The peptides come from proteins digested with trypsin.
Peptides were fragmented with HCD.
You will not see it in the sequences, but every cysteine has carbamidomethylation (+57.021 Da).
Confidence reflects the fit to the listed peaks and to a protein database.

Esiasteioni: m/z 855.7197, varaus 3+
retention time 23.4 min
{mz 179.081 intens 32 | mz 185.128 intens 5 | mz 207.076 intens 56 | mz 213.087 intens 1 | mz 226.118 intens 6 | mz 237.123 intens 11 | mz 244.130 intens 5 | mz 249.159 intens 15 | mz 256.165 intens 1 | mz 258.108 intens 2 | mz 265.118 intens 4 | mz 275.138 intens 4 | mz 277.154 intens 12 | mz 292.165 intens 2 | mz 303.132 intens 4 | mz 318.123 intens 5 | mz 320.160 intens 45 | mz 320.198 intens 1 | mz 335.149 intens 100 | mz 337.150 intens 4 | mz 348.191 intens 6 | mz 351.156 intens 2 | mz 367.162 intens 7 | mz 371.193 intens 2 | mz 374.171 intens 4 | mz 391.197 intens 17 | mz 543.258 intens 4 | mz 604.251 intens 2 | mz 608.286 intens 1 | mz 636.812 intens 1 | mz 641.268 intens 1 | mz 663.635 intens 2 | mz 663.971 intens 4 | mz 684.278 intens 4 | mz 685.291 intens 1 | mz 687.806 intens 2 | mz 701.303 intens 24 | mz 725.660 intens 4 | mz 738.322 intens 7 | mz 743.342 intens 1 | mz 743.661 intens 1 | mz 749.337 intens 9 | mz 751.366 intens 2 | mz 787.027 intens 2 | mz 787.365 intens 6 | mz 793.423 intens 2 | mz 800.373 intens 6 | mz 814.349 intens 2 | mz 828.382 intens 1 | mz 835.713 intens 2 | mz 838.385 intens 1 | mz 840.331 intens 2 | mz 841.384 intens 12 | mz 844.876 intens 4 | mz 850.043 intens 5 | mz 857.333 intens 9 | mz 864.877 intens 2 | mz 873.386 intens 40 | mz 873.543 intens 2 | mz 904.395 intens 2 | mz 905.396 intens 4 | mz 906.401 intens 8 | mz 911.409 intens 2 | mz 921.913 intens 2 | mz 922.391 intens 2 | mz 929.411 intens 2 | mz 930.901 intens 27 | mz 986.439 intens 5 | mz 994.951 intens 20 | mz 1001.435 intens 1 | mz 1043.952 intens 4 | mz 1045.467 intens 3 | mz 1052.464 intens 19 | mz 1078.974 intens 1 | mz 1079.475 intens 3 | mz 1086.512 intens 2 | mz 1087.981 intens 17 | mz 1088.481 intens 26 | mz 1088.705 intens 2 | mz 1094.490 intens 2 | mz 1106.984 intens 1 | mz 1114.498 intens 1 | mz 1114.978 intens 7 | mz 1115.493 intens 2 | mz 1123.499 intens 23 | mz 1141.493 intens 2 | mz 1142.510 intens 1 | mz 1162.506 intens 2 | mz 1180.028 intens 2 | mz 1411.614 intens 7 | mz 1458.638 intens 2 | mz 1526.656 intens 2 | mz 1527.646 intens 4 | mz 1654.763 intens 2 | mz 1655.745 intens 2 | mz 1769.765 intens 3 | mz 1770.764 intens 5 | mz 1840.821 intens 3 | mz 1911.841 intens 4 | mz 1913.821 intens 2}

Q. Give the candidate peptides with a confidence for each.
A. [Carbamyl]-YLAADKDGNVTCEREVPGPDCR
Match probability: 0.99
Could also be: none

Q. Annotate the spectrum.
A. {"a1": 179.081, "int(LA)": 185.128, "b1": 207.076, "int(PD)": 213.087, "int(DK)": 244.130, "int(LAA)": 256.165, "int(AAD)": 258.108, "a2": 292.165, "y2-NH3": 318.123, "b2": 320.160, "y2": 335.149, "y6 2+": 351.156, "int(PGPD)": 367.162, "int(LAAD)": 371.193, "b3": 391.197, "y9 2+": 543.258, "y5": 604.251, "y6-NH3": 684.278, "y6": 701.303, "y19 3+": 725.660, "y12 2+": 738.322, "y20 3+": 749.337, "y21 3+": 787.027, "y7": 800.373, "y14 2+": 844.876, "prec-NH3 3+": 850.043, "y15-NH3 2+": 864.877, "y15 2+": 873.386, "y8-H2O": 911.409, "y16-NH3 2+": 922.391, "y8": 929.411, "y16 2+": 930.901, "y17-NH3 2+": 986.439, "y17 2+": 994.951, "y18-NH3 2+": 1043.952, "y18 2+": 1052.464, "y19-H2O 2+": 1078.974, "y19-NH3 2+": 1079.475, "y19 2+": 1087.981, "y19 2+ 13C": 1088.481, "y20-H2O 2+": 1114.498, "y20-NH3 2+": 1114.978, "y20 2+": 1123.499}